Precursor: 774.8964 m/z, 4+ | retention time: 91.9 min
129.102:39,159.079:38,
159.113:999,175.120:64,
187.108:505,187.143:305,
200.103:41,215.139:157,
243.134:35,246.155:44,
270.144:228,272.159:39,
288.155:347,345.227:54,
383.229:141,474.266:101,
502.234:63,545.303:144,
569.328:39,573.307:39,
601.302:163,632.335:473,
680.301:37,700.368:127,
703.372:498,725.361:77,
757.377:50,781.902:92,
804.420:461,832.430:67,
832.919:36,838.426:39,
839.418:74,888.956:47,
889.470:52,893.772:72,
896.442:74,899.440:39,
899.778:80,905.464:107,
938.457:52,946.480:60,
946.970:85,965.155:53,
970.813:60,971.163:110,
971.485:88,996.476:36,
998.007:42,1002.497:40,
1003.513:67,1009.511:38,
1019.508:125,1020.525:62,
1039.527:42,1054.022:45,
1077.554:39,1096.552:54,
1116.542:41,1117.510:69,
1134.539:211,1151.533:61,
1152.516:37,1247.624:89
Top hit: SVTLGEN[+0.9840]GALHGMKPGSVLIDNTTASAEVAR (moderate)
Peaks accounted for: 159.113 [a2] | 175.120 [y1] | 187.108 [b2] | 187.143 [int. TL-CO] | 215.139 [int. TL] | 246.155 [y2] | 270.144 [b3-H2O] | 272.159 [int. TLG] | 288.155 [b3] | 345.227 [y3] | 383.229 [b4-H2O] | 474.266 [y4] | 545.303 [y5] | 632.335 [y6] | 703.372 [y7] | 804.420 [y8] | 899.440 [y27(3+)] | 899.778 [y27(3+) isotope] | 905.464 [y9] | 970.813 [y29(3+)] | 1002.497 [y10-NH3] | 1019.508 [y10] | 1039.527 [b21(2+)] | 1077.554 [y21(2+)] | 1096.552 [b22(2+)] | 1116.542 [y11-H2O] | 1117.510 [y11-NH3] | 1134.539 [y11] | 1247.624 [y12]

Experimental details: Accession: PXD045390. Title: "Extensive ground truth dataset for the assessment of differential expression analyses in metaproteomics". The enzyme used for digestion was trypsin. Data were collected with HCD fragmentation on Orbitrap Exploris 480.